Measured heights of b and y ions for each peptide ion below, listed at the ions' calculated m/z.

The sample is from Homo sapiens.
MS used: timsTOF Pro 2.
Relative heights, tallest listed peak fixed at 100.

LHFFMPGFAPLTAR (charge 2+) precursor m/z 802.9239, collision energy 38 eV
246.156	11	y_2
251.150	84	b_2
347.204	16	y_3
398.219	65	b_3
545.287	57	b_4
557.341	23	y_5
628.378	15	y_6
676.328	91	b_5
830.402	12	b_7
832.468	5	y_8
929.520	100	y_9
977.470	47	b_8
1048.507	5	b_9
1060.561	28	y_10
1207.629	24	y_11
1354.698	28	y_12
1491.757	5	y_13

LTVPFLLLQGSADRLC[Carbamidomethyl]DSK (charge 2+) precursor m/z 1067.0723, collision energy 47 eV
509.202	100	y_4
558.329	40	b_5
1108.505	32	y_10
1349.648	39	y_12
1462.732	16	y_13

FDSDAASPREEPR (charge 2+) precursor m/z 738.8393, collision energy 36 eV
272.172	89	y_2
350.135	90	b_3
401.214	89	y_3
465.162	67	b_4
530.257	68	y_4
694.268	100	b_7
783.411	79	y_6
870.443	44	y_7
1076.464	15	b_10
1205.507	92	b_11
1302.560	78	b_12